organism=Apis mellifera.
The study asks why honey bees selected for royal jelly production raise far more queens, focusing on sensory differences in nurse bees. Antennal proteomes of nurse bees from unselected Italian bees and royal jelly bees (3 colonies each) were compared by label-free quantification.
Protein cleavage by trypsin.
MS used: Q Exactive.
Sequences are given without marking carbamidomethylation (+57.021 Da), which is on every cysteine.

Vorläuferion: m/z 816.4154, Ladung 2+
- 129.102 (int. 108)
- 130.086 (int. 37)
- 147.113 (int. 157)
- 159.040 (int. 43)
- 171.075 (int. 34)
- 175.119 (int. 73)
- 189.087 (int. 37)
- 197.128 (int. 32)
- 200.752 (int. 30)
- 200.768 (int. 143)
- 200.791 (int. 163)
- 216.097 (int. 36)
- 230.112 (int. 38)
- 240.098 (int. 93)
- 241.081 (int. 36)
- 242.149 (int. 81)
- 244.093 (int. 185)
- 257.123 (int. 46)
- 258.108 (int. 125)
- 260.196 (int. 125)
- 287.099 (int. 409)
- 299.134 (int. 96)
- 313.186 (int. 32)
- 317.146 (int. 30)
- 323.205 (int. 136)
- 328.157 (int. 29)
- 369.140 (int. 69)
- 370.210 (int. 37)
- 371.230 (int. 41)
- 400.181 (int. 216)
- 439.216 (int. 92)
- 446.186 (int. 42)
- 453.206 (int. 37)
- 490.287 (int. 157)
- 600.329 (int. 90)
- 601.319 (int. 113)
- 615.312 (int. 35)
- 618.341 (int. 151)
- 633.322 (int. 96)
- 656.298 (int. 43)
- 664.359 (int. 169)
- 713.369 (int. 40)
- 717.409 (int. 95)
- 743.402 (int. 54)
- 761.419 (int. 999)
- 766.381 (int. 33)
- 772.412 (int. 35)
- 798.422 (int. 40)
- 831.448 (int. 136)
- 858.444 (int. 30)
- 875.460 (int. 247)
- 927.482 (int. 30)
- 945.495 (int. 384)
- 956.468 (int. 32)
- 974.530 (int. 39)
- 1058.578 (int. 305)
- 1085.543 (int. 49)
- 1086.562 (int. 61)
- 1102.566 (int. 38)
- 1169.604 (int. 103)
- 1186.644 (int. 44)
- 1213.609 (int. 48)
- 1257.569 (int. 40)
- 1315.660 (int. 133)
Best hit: TSQEQLNNVQTELK, very strong, 99%
PTMs: none | Elemental formula: C67H114N20O27 | Theoretical neutral mass: 1630.8162 Da | Bonds covered: 11 of 13 | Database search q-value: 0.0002 | From protein: Kinectin isoform X1 (LOC409414, A0A7M7L2R2) | Protein's organism: Apis mellifera | Observed mass: 1630.816 Da | Stretches of unproven order: T1-S2, T11-E12
Peak annotations: y(1) +K = 147.113, y(2) +L = 260.196, y(4) +TE = 490.287, y(5) +Q = 618.341, y(6) +V = 717.409, y(7) +N = 831.448, y(8) +N = 945.495, y(9) +L = 1058.578, y(10) +Q = 1186.644, y(11) +E = 1315.660, b(2) +TS = 189.087, b(3) +Q = 317.146, b(4) +E = 446.186, y(1)-H2O = 129.102, y(1)-NH3 = 130.086, y(3)-H2O = 371.230, y(5)-H2O = 600.329, y(5)-NH3 = 601.319, y(8)-H2O = 927.482, y(10)-NH3 = 1169.604, y(12)-H2O(2+) = 713.369, b(2)-H2O = 171.075, b(3)-H2O = 299.134